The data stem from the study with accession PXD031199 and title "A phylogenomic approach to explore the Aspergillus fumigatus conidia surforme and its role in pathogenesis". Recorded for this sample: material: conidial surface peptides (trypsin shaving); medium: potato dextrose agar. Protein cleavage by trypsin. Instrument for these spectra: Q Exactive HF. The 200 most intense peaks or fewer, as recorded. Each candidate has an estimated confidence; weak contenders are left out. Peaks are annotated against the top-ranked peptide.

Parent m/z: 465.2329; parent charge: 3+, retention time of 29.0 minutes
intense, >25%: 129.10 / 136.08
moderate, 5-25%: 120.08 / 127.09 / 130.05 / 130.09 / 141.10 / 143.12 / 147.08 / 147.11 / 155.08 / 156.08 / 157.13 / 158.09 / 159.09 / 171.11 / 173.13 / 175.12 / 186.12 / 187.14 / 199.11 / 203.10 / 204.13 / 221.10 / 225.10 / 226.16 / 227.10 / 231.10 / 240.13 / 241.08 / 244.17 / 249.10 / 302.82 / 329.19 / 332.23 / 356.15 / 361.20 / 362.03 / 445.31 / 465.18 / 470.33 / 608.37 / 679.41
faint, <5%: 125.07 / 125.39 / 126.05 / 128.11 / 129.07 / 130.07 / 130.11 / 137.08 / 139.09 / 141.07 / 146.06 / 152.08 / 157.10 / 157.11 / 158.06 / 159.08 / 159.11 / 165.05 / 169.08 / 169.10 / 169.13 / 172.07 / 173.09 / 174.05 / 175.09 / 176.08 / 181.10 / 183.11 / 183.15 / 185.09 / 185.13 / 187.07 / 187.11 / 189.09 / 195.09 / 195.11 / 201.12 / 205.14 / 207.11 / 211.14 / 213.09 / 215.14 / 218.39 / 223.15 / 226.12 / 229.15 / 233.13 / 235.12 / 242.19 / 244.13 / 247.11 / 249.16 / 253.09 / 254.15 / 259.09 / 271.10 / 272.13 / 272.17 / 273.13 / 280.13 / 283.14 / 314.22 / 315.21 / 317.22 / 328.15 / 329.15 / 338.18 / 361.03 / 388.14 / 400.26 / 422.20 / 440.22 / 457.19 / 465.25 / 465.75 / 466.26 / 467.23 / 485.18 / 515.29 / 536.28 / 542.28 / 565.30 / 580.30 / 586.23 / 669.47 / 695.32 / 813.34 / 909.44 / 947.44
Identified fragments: 147.11 (y1); 204.13 (y2); 332.23 (y3); 445.31 (y4); 608.37 (y5); 679.41 (y6); 199.11 (b2); 328.15 (b3); 457.19 (b4); 586.23 (b5); 129.10 (y1-H2O); 130.09 (y1-NH3); 186.12 (y2-H2O); 187.11 (y2-NH3); 314.22 (y3-H2O); 315.21 (y3-NH3); 181.10 (b2-H2O); 171.11 (a2); 356.15 (int. PEE); 388.14 (int. EEE); 485.18 (int. PEEE); 136.08 (Imm-Y); 137.08 (Imm-Y isotope); 205.14 (y2 isotope)
Sequence: TPEEEEAYIKGK
Est. probability: 0.99
Mods: none; Formula: C61H96N14O23; Cleavages seen: 10 of 11; Neutral mass: 1392.677 Da